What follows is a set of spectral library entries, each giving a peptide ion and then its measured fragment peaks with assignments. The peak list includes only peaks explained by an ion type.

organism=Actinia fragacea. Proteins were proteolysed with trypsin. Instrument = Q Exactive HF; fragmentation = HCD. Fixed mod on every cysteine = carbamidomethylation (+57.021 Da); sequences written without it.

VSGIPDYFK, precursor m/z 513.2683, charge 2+
120.081 204 <imm. F>, 129.102 166 <y1-H2O>, 130.086 46 <y1-NH3>, 136.075 138 <imm. Y>
147.112 141 <y1>, 159.112 308 <a2>, 169.097 43 <b2-H2O>, 187.107 211 <b2>
213.086 248 <int. PD>, 226.118 366 <b3-H2O>, 244.128 156 <b3>, 258.144 43 <int. SGI>
294.180 153 <y2>, 335.165 52 <y5²⁺>, 376.149 346 <int. PDY>, 457.243 228 <y3>
523.216 107 <int. PDYF>, 572.268 65 <y4>, 651.308 53 <y5-H2O>, 669.322 1000 <y5>
782.400 40 <y6>, 839.427 198 <y7>, 926.458 302 <y8>
Est. probability: 0.99

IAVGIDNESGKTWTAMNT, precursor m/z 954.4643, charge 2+
104.054 275 <imm. M>, 143.118 193 <int. AV-CO>, 157.134 221 <a2>, 159.092 232 <imm. W>
171.113 128 <int. AV>, 185.129 1000 <b2>, 216.098 380 <y2-H2O>, 217.082 433 <y2-NH3>
228.135 156 <int. AVG>, 234.109 590 <y2>, 246.091 242 <int. MN>, 284.198 192 <b3>
313.223 315 <a4>, 341.219 658 <b4>, 347.139 291 <y3-H2O>, 348.122 125 <y3-NH3>
365.150 202 <y3>, 385.209 178 <int. VGID>, 418.176 137 <y4-H2O>, 426.308 231 <a5>
454.303 122 <b5>, 812.407 105 <b8>, 1009.464 125 <y9>, 1096.505 228 <y10>
1185.607 152 <b12>, 1225.544 128 <y11>, 1321.601 420 <y12-H2O>, 1454.615 294 <y13>
1624.722 151 <y15>
Est. probability: 0.99